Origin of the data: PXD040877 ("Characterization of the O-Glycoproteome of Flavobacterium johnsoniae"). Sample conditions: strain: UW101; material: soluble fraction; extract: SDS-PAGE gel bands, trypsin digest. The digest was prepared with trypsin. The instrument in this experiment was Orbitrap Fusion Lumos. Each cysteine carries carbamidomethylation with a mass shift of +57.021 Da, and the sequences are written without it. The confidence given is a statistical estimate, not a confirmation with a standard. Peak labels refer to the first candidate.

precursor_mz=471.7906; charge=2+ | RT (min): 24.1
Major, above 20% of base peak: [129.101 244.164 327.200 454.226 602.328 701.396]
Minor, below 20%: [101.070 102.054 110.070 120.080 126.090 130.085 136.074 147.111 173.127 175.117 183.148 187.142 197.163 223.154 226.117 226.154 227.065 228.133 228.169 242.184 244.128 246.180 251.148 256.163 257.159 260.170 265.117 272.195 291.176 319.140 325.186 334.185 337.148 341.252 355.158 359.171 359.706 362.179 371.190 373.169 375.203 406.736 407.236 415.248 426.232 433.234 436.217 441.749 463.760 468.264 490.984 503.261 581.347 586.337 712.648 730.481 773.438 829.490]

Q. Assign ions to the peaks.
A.
immonium Q 101.070
y1-H2O 129.101
y1-NH3 130.085
y1 147.111
y2-H2O 226.154
b2 242.184
y2 244.164
internal-VVQ 327.200
b3 341.252
internal-VQM 359.171
y3 375.203
y7-NH3(2+) 406.736
y7(2+) 415.248
y4 503.261
y5 602.328
y6 701.396
y7 829.490

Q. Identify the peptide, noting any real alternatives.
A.
  LKVVQMPK 99%

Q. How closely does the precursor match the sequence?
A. Theoretical m/z = 471.7939, thus error = -7.0 ppm.

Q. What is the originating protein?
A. Candidate alpha,alpha-trehalase Glycoside hydrolase family 37 (Fjoh_1262, A5FKH1), residues 147 to 154.

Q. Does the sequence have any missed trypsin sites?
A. 1, located after K2.

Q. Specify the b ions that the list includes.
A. b2 and b3.